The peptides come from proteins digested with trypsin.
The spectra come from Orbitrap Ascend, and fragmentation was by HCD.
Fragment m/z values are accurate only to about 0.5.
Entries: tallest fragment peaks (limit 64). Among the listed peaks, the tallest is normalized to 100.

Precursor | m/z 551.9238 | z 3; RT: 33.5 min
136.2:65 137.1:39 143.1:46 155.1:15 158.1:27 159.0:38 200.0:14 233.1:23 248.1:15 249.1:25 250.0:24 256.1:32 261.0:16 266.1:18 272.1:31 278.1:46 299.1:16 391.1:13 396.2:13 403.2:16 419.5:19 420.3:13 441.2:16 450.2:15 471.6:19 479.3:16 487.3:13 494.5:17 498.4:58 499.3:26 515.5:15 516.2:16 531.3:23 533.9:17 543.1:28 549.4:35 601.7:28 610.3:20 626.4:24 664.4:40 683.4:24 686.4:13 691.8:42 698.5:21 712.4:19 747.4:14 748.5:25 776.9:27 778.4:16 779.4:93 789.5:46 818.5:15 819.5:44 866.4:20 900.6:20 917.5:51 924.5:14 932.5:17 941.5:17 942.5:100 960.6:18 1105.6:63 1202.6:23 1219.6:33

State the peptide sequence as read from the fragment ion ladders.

Taking the precursor at m/z 551.9238 with its charge of 3+, we get a neutral mass of 1652.750 Da.

y ions read from the C-terminal end; the starting point is water plus a proton (19.018):
y ion 155.1: +136.1 = an open gap
y ion 420.3: +265.2 = maybe H + K/Q; order not shown
y ion 549.4: +129.1 = E
y ion 664.4: +115.0 = D
y ion 779.4: +115.0 = D
y ion 942.5: +163.1 = Y
y ion 1105.6: +163.1 = Y
y ion 1219.6: +114.0 = N
Remaining mass between the last y ion and MH+: 434.2 = an open gap

b series, reading in from the N-terminus, initial value a proton (1.007):
b2 159.0: +158.0 = maybe A + S, or G + T; order not shown
b3 272.1: +113.1 = L/I
b ion 712.4: +440.3 = an open gap

Joining the ladders at b 272.1 and y 1219.6: 163.1 = Y

The steps fix {158.0}LYNYYDDE{265.2}{136.1}, where a mass stands for residues that they leave open. Leu and Ile weigh the same, so both are written L.

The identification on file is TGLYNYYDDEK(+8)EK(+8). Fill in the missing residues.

Gap 158.0 -> TG (158.069)
Gap 265.2 -> K(+8)E (265.152)
Gap 136.1 -> K(+8) (136.109)
The peptide's calculated mass is 1652.754 Da.

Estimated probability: 0.99
Labelled peaks: 155.1 -> y1+, 420.3 -> y3+, 549.4 -> y4+, 664.4 -> y5+, 779.4 -> y6+, 942.5 -> y7+, 1105.6 -> y8+, 1219.6 -> y9+, 610.3 -> y9++, 691.8 -> y10++, 748.5 -> y11++, 776.9 -> y12++, 159.0 -> b2+, 272.1 -> b3+, 712.4 -> b6+, 924.5 -> y7-H2O+, 1202.6 -> y9-NH3+, 531.3 -> b5-H2O+ or y4-H2O+, 136.2 -> Y immonium